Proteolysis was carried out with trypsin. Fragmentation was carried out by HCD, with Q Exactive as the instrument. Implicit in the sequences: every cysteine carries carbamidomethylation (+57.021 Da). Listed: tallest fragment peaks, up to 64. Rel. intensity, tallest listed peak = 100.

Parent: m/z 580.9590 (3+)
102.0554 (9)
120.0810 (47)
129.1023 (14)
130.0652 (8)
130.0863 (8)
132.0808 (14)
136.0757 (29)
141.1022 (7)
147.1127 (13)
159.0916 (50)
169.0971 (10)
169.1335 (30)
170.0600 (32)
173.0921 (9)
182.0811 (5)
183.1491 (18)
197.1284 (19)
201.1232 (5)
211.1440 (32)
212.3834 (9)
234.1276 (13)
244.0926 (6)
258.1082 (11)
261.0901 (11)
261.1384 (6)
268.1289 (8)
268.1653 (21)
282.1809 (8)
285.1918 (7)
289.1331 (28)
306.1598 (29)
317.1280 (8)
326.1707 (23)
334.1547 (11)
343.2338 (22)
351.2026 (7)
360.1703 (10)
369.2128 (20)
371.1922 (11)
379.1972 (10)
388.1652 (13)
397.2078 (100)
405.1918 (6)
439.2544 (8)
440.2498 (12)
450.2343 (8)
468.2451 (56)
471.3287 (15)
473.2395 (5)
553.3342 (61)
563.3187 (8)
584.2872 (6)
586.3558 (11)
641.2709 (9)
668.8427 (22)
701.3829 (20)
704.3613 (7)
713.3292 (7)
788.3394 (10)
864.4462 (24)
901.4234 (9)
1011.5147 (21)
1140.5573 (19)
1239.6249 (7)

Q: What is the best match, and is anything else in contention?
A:
1) WFAPVEFYDDKPVK 0.99

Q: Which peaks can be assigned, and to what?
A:
- 102.06: imm. E
- 120.08: imm. F
- 129.10: y1-H2O
- 130.09: y1-NH3
- 136.08: imm. Y
- 147.11: y1
- 159.09: imm. W
- 268.17: int APV
- 306.16: a2
- 326.17: int PVE
- 334.15: b2
- 343.23: y3
- 397.21: int APVE
- 405.19: b3
- 440.25: int DKPV
- 471.33: y4
- 473.24: int PVEF
- 586.36: y5
- 668.84: y11++
- 701.38: y6
- 704.36: y12++
- 864.45: y7
- 1011.51: y8
- 1140.56: y9
- 1239.62: y10

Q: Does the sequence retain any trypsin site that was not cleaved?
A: Missed sites: 0.

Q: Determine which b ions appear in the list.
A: b2 and b3.